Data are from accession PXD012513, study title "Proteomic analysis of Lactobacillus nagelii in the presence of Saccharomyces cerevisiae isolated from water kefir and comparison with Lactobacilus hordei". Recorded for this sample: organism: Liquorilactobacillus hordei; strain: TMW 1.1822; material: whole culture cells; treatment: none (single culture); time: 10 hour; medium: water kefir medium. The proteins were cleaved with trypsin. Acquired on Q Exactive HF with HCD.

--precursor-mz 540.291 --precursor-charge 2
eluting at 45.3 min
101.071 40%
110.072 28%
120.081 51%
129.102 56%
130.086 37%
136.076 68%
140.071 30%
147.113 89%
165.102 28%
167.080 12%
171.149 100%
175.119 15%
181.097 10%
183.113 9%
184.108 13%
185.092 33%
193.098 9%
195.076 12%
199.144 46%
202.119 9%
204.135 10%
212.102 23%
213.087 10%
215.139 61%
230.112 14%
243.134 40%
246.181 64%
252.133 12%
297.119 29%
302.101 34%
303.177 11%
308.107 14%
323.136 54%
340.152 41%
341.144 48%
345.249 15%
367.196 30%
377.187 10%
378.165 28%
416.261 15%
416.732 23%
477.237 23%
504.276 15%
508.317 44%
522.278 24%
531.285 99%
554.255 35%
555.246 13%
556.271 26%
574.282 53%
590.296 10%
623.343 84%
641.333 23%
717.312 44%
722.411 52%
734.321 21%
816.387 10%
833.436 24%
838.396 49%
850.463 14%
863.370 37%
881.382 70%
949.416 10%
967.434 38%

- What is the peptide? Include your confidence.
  {"QTQVDYVVK": "99%"}

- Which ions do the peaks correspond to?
  internal-VV-CO 171.149
prec-H2O^2 531.285
y(1) 147.113
y(5) 623.343
imm(Y) 136.076
y(2) 246.181
y(1)-H2O 129.102
y(6) 722.411
b(3)-NH3 341.144
internal-VV 199.144
y(4) 508.317
b(6)-H2O 717.312
a(1) 101.071
y(1)-NH3 130.086
b(5)-H2O 554.255
internal-VDY 378.165
y(7)-NH3 833.436
internal-VDYV 477.237
b(2)-H2O 212.102
y(7)-H2O^2 416.732
y(3) 345.249
b(2) 230.112
y(7) 850.463
b(5)-NH3 555.246
b(7)-H2O 816.387
b(2)-NH3 213.087
a(2) 202.119